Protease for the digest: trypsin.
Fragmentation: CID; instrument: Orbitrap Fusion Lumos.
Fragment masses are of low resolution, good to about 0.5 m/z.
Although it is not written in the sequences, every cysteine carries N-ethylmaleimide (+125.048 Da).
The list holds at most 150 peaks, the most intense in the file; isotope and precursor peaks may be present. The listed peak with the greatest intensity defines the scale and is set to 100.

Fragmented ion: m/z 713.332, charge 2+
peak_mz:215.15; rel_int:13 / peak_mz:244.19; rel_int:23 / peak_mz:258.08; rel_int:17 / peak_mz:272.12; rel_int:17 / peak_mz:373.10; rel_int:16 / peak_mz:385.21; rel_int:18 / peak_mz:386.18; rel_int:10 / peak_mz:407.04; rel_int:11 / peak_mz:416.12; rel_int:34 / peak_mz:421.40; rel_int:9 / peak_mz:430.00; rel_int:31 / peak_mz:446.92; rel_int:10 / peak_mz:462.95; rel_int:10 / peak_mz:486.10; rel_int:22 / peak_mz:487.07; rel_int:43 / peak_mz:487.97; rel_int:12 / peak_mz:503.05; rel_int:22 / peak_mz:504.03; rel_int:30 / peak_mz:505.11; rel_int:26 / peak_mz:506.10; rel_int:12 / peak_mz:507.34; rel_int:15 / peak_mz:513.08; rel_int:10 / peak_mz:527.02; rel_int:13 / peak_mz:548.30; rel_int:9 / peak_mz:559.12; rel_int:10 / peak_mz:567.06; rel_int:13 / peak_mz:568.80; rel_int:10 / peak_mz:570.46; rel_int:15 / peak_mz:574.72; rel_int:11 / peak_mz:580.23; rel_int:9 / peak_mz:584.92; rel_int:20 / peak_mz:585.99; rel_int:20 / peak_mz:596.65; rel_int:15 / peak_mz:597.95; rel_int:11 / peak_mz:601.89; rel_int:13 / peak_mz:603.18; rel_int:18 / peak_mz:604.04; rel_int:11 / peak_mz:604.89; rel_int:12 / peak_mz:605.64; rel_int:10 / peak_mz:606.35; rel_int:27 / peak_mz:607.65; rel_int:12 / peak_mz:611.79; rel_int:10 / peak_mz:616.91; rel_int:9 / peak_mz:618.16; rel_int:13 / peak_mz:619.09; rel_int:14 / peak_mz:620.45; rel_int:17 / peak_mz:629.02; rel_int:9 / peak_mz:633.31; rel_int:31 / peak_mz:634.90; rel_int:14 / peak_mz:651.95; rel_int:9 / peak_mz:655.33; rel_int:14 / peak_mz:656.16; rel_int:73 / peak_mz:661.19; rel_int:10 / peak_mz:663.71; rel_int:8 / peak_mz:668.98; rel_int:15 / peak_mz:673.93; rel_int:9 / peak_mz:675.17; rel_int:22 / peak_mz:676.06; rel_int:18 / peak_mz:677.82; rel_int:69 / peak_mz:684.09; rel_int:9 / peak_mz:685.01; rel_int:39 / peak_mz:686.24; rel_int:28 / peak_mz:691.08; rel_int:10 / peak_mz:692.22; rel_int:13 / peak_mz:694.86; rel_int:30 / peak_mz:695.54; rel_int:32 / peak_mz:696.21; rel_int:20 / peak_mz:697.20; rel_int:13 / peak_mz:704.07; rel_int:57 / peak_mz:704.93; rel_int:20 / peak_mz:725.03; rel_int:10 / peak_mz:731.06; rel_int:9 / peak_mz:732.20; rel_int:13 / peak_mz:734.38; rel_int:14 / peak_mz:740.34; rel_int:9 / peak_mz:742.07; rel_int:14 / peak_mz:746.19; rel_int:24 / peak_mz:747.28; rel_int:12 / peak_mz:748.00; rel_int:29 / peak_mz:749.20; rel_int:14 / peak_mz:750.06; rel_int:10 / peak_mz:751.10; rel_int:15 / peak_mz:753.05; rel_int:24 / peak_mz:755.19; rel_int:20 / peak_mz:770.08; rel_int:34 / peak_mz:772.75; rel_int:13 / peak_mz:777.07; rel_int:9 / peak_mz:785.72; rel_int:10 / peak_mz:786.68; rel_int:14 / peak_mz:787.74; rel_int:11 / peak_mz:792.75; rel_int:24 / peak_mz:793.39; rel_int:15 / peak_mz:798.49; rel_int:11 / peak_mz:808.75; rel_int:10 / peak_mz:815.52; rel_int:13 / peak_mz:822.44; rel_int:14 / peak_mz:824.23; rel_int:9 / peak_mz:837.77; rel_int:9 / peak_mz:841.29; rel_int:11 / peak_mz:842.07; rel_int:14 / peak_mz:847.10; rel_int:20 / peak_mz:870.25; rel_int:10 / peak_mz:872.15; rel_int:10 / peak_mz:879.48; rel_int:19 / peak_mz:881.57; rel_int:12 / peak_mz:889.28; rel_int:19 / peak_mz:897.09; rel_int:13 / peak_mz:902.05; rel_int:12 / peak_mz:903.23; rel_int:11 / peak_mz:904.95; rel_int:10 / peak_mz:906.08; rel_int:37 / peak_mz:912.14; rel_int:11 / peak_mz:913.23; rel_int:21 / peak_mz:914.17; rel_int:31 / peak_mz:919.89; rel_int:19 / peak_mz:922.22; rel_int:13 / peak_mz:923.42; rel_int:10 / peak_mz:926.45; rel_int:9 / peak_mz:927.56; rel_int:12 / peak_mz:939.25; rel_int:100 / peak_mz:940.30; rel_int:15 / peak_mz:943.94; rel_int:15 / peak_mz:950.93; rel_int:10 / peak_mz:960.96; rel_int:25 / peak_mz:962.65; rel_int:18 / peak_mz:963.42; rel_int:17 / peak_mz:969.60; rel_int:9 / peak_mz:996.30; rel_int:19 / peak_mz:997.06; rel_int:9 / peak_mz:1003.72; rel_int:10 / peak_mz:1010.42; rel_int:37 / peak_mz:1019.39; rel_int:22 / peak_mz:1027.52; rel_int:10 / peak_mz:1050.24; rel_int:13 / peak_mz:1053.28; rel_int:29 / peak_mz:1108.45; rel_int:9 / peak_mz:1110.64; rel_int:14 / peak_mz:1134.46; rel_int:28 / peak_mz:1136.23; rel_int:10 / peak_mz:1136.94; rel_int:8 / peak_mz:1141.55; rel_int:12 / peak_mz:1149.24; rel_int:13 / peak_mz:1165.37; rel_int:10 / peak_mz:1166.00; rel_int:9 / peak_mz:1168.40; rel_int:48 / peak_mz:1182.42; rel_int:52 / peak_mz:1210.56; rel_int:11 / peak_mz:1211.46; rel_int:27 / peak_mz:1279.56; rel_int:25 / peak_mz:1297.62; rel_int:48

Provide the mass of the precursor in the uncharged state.
Taking the proton mass 1.00728 off the m/z and then multiplying by 2 gives 1424.649 Da.

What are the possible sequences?
AWDNPWPEWPK
Conf.: confident, 99%
Other contenders: -

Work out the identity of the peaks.
939.25 is y7, 656.16 is y5, 677.82 is y10 2+, 704.07 is parent-H2O 2+, 1182.42 is b9, 1168.40 is y9, 487.07 is b4, 770.08 is b6, 430.00 is y3, 1053.28 is y8, 996.30 is b8, 258.08 is b2, 373.10 is b3, 940.30 is y7 isotope, 567.06 is b5-NH3, 487.97 is b4 isotope, 559.12 is y4

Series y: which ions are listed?
y3, y4, y5, y7, y8, y9 and y10.